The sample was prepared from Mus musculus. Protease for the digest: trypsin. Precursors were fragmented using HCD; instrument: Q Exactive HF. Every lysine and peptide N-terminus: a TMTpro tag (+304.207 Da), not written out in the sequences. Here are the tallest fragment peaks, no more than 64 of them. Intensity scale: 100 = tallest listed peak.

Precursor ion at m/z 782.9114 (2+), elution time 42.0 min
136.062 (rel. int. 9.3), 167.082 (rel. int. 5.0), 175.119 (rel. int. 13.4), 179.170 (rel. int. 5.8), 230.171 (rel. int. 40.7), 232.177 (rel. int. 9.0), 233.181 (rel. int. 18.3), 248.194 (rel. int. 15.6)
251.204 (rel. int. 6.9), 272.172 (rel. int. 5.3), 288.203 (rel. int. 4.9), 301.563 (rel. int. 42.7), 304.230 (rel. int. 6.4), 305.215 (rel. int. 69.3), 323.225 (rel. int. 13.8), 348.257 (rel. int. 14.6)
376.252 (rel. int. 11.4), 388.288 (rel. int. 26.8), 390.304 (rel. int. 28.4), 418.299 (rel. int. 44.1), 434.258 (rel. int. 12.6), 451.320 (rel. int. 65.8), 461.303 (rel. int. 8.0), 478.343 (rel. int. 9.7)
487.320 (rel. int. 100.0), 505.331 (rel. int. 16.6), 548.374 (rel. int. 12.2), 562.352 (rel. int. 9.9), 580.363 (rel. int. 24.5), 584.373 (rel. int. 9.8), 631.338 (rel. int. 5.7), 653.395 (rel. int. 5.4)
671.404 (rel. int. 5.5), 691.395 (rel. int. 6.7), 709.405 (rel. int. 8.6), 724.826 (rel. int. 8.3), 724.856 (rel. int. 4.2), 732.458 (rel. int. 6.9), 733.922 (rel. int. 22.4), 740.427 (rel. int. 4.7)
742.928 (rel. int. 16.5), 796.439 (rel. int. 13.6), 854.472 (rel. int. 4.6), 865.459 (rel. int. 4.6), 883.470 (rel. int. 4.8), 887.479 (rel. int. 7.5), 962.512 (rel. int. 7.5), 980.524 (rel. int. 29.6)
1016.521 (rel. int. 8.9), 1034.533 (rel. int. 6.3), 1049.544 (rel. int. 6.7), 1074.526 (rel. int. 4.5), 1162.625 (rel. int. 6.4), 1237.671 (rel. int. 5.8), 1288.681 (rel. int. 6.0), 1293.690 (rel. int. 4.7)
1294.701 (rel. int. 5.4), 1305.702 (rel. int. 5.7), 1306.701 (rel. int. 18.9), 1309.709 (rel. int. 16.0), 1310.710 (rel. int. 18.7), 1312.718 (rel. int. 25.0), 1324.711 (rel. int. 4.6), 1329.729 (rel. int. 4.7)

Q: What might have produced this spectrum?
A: LS[Phospho]PSSEEK (prob. 95%)

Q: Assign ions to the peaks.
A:
| m/z | ion |
|---|---|
| 451.32 | y1 |
| 580.36 | y2 |
| 709.41 | y3 |
| 796.44 | y4 |
| 883.47 | y5 |
| 980.52 | y6 |
| 418.30 | b1 |
| 562.35 | y2-H2O |
| 691.40 | y3-H2O |
| 865.46 | y5-H2O |
| 962.51 | y6-H2O |
| 1049.54 | y7-H3PO4 |
| 487.32 | b2-H3PO4 |
| 584.37 | b3-H3PO4 |
| 671.40 | b4-H3PO4 |
| 887.48 | b6-H3PO4 |
| 1016.52 | b7-H3PO4 |
| 390.30 | a1 |
| 733.92 | parent-H3PO4++ |
| 305.22 | intact tag |

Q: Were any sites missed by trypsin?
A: No.

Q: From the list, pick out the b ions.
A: b1.